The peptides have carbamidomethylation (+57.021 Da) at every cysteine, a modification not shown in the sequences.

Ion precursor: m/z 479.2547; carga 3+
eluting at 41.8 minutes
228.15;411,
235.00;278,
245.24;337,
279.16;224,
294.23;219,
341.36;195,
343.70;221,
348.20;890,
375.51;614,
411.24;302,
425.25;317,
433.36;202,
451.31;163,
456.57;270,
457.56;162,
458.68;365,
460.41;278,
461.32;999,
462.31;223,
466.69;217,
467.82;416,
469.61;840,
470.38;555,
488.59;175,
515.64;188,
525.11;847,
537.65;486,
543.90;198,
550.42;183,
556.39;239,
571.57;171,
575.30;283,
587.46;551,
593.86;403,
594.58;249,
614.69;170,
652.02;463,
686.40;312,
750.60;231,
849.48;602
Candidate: VKDDIDYLVKLD - 0.90
Modified residues: none | Monoisotopic mass: 1434.7606 Da | Precursor mass error: -12.8 ppm | Matched intensity: 30% | Source protein: Uncharacterized lipoprotein YjhA (yjhA, O34725) | Residues: 202-213 | Neutral mass: 1434.742 Da | Residues the ladder does not order: V1-K2, D3-I5, L8-L11
Fragment annotation:
228.15	b2
294.23	y5(2+)
343.70	b6(2+)
375.51	y3 or y6(2+)
425.25	b7(2+)
433.36	y7(2+)
571.57	b5
587.46	y5
652.02	b11(2+)
686.40	b6
750.60	y6
849.48	b7

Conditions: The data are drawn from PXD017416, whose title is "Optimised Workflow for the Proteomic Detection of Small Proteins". Species sampled: Bacillus subtilis subsp. subtilis str. 168. Sample conditions: strain: 168 trp+; material: cells (intracellular proteins); extract: Arg-C digest; method: LTQ Orbitrap Elite, CID. Precursor fragmentation: CID. Low-resolution MS/MS; allow 0.5 m/z on fragment masses.